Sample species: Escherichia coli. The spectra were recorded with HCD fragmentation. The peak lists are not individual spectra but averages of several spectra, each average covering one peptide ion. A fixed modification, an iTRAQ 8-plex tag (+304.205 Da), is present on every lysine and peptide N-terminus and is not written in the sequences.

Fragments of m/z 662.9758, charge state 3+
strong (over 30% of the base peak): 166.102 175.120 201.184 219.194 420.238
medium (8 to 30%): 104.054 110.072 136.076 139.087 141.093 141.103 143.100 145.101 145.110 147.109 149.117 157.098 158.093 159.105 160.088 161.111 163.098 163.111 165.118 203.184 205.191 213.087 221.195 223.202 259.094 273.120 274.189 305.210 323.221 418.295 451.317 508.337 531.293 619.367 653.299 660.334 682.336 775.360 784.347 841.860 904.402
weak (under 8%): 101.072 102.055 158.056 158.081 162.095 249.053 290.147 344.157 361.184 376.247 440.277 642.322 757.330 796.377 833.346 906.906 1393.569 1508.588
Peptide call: N(+0.98)FDNMREDEGLADR 99%
Calculated mass: 1985.9056 Da
Intensity explained: 38%
Backbone bonds with an ion: 11 of 13
Species: Escherichia coli
Fragment matches:
- 102.055: immonium E
- 104.054: immonium M
- 158.093: y1-NH3
- 175.120: y1
- 273.120: y2-NH3
- 290.147: y2
- 305.210: intact tag
- 344.157: y3-NH3
- 361.184: y3
- 420.238: b1
- 531.293: y5
- 642.322: y6-H2O
- 653.299: y11++
- 660.334: y6
- 682.336: b3
- 757.330: b10++
- 775.360: y7
- 784.347: y13++
- 796.377: b4
- 904.402: y8
- 906.906: b13++